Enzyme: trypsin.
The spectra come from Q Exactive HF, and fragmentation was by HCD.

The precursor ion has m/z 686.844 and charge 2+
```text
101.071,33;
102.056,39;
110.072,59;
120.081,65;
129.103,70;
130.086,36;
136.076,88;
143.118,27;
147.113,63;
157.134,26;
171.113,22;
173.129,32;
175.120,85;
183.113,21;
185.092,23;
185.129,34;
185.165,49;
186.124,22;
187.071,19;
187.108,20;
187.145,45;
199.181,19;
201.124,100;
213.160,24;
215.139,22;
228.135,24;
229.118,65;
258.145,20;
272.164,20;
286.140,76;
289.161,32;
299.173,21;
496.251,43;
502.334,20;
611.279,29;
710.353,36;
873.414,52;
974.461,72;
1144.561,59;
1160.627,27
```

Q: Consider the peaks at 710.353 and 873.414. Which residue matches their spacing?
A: The observed gap, 163.061, agrees with the residue mass of tyrosine (Y), 163.063.

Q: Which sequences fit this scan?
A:
1. VEGLTYVDYASR (0.99)

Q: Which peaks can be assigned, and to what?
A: 102.056 -> immonium E; 136.076 -> immonium Y; 143.118 -> int GL-CO; 171.113 -> int GL; 175.120 -> y1; 187.071 -> int EG; 187.145 -> int LT-CO; 201.124 -> a2; 215.139 -> int LT; 229.118 -> b2; 258.145 -> a3; 286.140 -> b3; 496.251 -> y4; 611.279 -> y5; 710.353 -> y6; 873.414 -> y7; 974.461 -> y8; 1144.561 -> y10

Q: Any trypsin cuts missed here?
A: Zero.

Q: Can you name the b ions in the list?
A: b2 and b3.

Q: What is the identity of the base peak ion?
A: m/z 201.124, ion a2, the first 2 residues (VE), charge 1+, minus CO.

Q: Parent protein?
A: Solute carrier organic anion transporter family member (CELE_F21G4.1, Q93550, Caenorhabditis elegans), residues 412 to 423.